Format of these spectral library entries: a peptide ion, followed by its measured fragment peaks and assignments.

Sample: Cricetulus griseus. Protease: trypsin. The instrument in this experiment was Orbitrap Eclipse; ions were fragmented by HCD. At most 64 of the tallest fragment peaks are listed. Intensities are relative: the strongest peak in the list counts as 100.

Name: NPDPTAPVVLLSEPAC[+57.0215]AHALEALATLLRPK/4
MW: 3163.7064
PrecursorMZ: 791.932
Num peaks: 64
227.17 3 internal LL
228.13 4
243.13 8 internal LE
296.20 9 internal PVV
310.10 4 b3-NH3
325.19 6
327.13 3 b3
347.16 5
400.17 3 internal PAC[+57.0215]A
446.23 19
502.78 15
513.35 4 y4
537.22 4 internal PAC[+57.0215]AH
574.33 5
596.26 11 b6
608.26 4 internal PAC[+57.0215]AHA
611.34 11 y17^3
614.85 12
626.44 4 y5
634.30 5
648.36 4
687.41 4
716.94 4 y13^2
727.48 8 y6
774.37 4 b8-H2O
794.93 3
798.52 8 y7
801.43 3
812.39 4
832.46 5 y15^2
874.44 4 b9-NH3
891.46 50 b9
902.95 3
904.50 16
905.52 3
908.00 5 y17-NH3^2
913.50 4
916.51 100 y17^2
921.44 3
947.20 3
971.54 4
972.03 8 y18-H2O^2
981.04 15 y18^2
982.63 4 y9
987.50 3 b10-NH3
1004.54 20 b10
1008.51 3
1015.57 3 y19-H2O^2
1016.03 4 y19-NH3^2
1024.55 59 y19^2
1034.48 5
1042.98 4
1076.61 4
1081.10 21 y20^2
1082.07 10
1111.68 6 y10
1129.62 4
1137.66 9 y21^2
1138.14 11
1187.66 3
1224.76 7 y11
1228.68 16
1295.81 8 y12
1432.86 5 y13
Confidence: 99%

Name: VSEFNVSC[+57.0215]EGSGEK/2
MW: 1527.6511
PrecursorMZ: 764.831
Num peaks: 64
155.08 4
159.11 7 a2
169.10 12 b2-H2O
173.09 6
175.12 4
183.08 4
187.11 8 b2
199.07 4 internal SE-H2O
217.08 9 internal SE
226.12 6
249.12 4
259.11 3
262.12 9 internal FN
270.11 4
270.14 3
298.14 21 b3-H2O
316.15 10 b3
333.18 5 y3
339.13 3
364.15 5 internal SEF
373.15 6 internal EFN-H2O
374.24 4
391.16 3 internal EFN
420.21 3 y4
435.22 3 a4
463.22 4 b4
477.23 12 y5
478.20 5
532.24 7
542.23 3
556.27 6
559.25 3 b5-H2O
560.23 8 b5-NH3
564.78 29
577.26 8 b5
606.27 8 y6
631.31 4
659.30 4 b6-NH3
676.33 5 b6
684.40 4
703.37 3
706.29 3 y13-H2O^2
732.33 3
732.83 4
750.83 3
755.86 4
767.31 4
832.40 7
835.32 5 y8-H2O
853.12 3
853.33 100 y8
853.55 4
903.44 17
952.40 32 y9
1014.49 3
1031.50 6
1049.42 3 y10-NH3
1066.44 43 y10
1128.55 26
1213.51 25 y11
1342.56 9 y12
1399.69 15
1429.60 8 y13
1430.55 3
Confidence: 99%

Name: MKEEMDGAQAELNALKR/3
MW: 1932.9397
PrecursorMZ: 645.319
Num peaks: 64
155.08 72
169.10 8
173.13 16
175.12 22 y1
198.12 8
201.12 11
226.12 51
226.15 9
238.12 11
244.17 64
260.14 12 b2
268.13 9
272.17 31
278.11 16
280.17 8
285.16 11
295.14 24
313.15 20
349.15 13
356.19 10
357.73 10 y6^2
366.17 24
384.19 22
401.21 9
407.23 33
440.72 18
455.26 13
465.25 12
483.26 13
487.34 11 y4
506.30 10
518.23 8 b4
545.78 9
585.83 12 y11^2
601.38 31 y5
601.97 10
602.39 11
609.26 13
628.32 8
635.34 13
636.33 20
643.35 11 y12^2
705.37 11
706.37 26
707.37 9
708.87 18 y13^2
714.46 33 y6
773.39 10 y14^2
807.42 100
828.91 11 y15-H2O^2
829.41 16 y15-NH3^2
837.91 45 y15^2
838.41 52 y15^2+i
843.51 31 y7
880.42 26 b16^2
892.36 15 b8
901.96 9 y16^2
906.49 96
914.54 33 y8
977.53 67
1042.59 10 y9
1046.53 11
1064.56 73
1135.60 50
Confidence: 99%

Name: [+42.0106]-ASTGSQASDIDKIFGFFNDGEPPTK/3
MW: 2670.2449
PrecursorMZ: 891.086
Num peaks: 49
187.07 10 internal GE
207.52 9
211.14 9
280.35 9
284.12 32 b3-H2O
341.15 26 b4-H2O
359.15 14 b4
365.13 53
377.14 10 internal FND
387.20 14
393.20 15
421.19 55
442.27 100 y4
443.20 8
478.21 11
484.20 14
500.11 9
512.19 35
522.23 11
532.24 11
597.29 26
600.66 9
613.25 11
625.28 24
628.33 28 y6
645.28 17 b7
726.33 24 y7-NH3
732.33 9 b8
743.36 10 y7
744.36 12
755.03 13
771.37 10
857.40 29 y8
858.39 11
882.43 13
1004.47 24 y9
1013.99 16 y18^2
1049.50 20 y19^2
1093.19 11
1093.49 13
1108.54 12
1151.53 16 y10
1185.57 29 y22^2
1208.56 39 y11
1270.56 12
1316.64 35 b13
1317.62 12
1355.63 33 y12
1468.70 16 y13
Confidence: 99%